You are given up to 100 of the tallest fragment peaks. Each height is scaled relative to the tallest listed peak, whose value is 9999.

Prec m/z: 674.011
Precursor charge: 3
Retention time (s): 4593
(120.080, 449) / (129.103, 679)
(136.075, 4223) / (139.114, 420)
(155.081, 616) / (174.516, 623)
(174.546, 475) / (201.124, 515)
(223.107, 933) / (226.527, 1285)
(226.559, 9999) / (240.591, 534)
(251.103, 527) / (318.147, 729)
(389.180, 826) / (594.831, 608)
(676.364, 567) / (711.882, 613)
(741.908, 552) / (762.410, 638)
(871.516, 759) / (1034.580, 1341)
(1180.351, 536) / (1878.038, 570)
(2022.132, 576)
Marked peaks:
* 871.516 = b8
* 1034.580 = b9
* 594.831 = b11²⁺
* 676.364 = b12²⁺
* 711.882 = b13²⁺
* 318.147 = int(YPG)
* 389.180 = int(PGYA)
* 136.075 = imm. Y
Top candidate: HLSHLIGLYPGYAITSYD (probable, 90%)
Mods: none
Elemental formula: C95H138N22O27
Explained intensity: 33%
Bond coverage: 5 of 17
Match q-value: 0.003
Cleavage: one end was not made by the enzyme
Residues the ladder does not order: H1-L8, P10-G11, I14-D18

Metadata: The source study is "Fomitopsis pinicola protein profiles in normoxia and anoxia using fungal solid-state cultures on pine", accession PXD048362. The sample originates from Fomitopsis pinicola. Protease for the digest: trypsin. MS instrument: Orbitrap Exploris 480.